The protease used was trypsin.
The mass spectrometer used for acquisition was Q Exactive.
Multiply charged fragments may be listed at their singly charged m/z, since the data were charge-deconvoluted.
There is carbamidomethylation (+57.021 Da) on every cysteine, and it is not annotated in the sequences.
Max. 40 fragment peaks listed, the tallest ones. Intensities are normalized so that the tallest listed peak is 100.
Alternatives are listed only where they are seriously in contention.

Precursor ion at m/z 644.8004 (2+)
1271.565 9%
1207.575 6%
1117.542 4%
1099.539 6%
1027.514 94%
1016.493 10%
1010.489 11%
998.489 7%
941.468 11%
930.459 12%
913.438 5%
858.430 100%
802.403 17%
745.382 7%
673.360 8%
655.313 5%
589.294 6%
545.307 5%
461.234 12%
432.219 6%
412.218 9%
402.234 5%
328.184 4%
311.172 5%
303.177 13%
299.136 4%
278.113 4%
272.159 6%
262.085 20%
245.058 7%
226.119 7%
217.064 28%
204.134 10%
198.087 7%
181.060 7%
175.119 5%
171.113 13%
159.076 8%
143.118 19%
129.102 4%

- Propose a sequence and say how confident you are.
  M[+15.9949]NPQEQLEQR (prob. 99%)

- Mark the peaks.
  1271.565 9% [none]
1207.575 6% [none]
1117.542 4% [none]
1099.539 6% [none]
1027.514 94% [y8]
1016.493 10% [none]
1010.489 11% [y8-NH3]
998.489 7% [none]
941.468 11% [none]
930.459 12% [y7]
913.438 5% [y7-NH3]
858.430 100% [none]
802.403 17% [y6]
745.382 7% [none]
673.360 8% [y5]
655.313 5% [none]
589.294 6% [none]
545.307 5% [y4]
461.234 12% [none]
432.219 6% [y3]
412.218 9% [none]
402.234 5% [none]
328.184 4% [none]
311.172 5% [none]
303.177 13% [y2]
299.136 4% [none]
278.113 4% [none]
272.159 6% [none]
262.085 20% [b2]
245.058 7% [b2-NH3]
226.119 7% [none]
217.064 28% [none]
204.134 10% [none]
198.087 7% [b2-CH4SO]
181.060 7% [none]
175.119 5% [y1]
171.113 13% [none]
159.076 8% [none]
143.118 19% [none]
129.102 4% [none]